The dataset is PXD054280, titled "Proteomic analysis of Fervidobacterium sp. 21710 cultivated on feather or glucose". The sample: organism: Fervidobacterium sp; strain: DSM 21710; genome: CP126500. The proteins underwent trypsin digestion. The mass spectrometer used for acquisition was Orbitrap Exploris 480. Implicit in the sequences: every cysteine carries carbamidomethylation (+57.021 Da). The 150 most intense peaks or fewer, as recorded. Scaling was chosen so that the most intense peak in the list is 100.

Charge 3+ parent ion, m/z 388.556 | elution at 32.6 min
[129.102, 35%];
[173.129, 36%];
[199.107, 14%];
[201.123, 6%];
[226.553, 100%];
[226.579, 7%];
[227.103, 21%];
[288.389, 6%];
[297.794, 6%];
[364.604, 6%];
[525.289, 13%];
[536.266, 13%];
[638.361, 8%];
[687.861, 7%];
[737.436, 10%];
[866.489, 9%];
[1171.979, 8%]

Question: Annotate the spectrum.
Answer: 525.289 (y5); 638.361 (y6); 737.436 (y7); 866.489 (y8); 201.123 (b2); 173.129 (a2)

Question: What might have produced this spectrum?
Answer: TVPEVIAAAHR
Conf.: secure, 99%

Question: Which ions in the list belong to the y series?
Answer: y5, y6, y7 and y8.

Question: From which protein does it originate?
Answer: Purine nucleoside phosphorylase (ENT72_03575, A0A172T1E2, Fervidobacterium pennivorans), residues 218 to 228.

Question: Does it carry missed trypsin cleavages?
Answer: It has none.